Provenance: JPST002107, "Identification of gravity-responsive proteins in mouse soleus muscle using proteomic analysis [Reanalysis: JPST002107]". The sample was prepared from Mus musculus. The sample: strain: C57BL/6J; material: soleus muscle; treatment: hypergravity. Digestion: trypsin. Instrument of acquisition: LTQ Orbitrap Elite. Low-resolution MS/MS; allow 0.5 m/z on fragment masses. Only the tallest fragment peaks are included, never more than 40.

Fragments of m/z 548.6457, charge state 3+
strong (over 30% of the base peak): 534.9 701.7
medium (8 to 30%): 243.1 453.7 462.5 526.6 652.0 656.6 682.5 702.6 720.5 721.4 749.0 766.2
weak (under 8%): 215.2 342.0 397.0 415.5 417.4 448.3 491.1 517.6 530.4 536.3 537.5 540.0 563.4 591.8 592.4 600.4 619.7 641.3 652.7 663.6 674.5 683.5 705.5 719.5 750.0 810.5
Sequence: IEVVKAGDLGVDLTSK
Confidence: 99%
Precursor mass error: +0.7 ppm
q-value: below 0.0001
Protein: Electron transfer flavoprotein subunit beta (Etfb, Q9DCW4)
Species: Mus musculus
Neutral mass: 1642.915 Da
Order not fixed by the main ion series: V4-L9, G10-V11, L13-K16
Marked peaks: 448.3 [y4], 563.4 [y5 +D], 719.5 [y7 +GV], 652.0 [y13 2+], 701.7 [y14 2+ +V], 766.2 [y15 2+ +E], 243.1 [b2 +IE], 215.2 [a2]